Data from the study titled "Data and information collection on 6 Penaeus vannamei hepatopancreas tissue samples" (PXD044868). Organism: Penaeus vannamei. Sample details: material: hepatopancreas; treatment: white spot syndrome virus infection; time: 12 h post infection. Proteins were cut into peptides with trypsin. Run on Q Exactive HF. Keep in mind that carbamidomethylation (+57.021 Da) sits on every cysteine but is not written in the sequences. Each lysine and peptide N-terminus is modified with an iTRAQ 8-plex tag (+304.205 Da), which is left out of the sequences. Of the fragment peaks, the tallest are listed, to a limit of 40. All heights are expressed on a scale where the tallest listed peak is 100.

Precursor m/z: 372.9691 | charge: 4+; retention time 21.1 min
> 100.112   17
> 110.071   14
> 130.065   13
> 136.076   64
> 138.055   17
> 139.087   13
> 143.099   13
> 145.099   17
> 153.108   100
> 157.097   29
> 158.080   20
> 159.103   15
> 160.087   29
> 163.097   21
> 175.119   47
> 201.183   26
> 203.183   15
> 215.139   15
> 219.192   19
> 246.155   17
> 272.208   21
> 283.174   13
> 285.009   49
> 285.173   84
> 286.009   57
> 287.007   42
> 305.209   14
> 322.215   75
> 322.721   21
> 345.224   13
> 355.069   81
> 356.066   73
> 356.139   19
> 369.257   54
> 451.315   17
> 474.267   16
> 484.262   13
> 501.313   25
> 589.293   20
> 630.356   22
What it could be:
1) KYDEVAR - 99%
Modifications: only the fixed ones; Bond coverage: 6 of 6; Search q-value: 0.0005; Neutral mass: 1487.847 Da; Order taken from the database: none
Ions assigned: 136.076 = imm Y, 175.119 = y1, 246.155 = y2, 345.224 = y3, 369.257 = b1(2+), 474.267 = y4, 589.293 = y5